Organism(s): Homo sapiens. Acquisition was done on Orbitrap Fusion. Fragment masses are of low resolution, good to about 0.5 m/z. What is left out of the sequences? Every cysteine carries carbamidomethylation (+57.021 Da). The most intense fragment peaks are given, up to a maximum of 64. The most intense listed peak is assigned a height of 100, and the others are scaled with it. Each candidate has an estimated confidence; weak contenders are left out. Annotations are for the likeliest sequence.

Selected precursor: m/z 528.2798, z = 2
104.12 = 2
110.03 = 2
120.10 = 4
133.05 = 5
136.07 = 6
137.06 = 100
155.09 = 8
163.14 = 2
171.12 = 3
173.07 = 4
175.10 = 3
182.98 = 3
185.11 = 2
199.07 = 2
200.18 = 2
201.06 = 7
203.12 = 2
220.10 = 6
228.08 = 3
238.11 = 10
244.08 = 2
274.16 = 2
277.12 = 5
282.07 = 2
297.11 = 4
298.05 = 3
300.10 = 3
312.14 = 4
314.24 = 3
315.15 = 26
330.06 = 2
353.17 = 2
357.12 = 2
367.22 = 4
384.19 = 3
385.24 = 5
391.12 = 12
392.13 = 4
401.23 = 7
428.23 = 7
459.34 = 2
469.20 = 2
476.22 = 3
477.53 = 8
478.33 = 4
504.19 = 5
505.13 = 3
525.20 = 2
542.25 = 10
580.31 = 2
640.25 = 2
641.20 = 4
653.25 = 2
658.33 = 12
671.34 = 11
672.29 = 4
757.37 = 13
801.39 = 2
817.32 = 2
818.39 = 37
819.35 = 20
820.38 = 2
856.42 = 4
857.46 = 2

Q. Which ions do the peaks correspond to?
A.
ion	m/z
y1-H2O+	137.06
y6+	818.39
y2+	315.15
y6+ isotope	819.35
y5+	671.34
b2+	238.11
y4+	542.25
y1+	155.09
y3+	428.23
b2-H2O+	220.10
b3+	385.24
immonium F	120.10
y5+ isotope	672.29
y2-H2O+	297.11
b3-H2O+	367.22
y4-NH3+	525.20
y5-H2O+	653.25
y6-NH3+	801.39

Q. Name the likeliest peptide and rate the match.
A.
- TK(+8)FENLCK(+8) (almost certain, 99%)

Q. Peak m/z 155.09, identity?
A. m/z 155.09 is identified as y1+, representing the last residue (K), charge 1+.

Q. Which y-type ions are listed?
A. y1, y2, y3, y4, y5 and y6.

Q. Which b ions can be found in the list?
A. b2 and b3.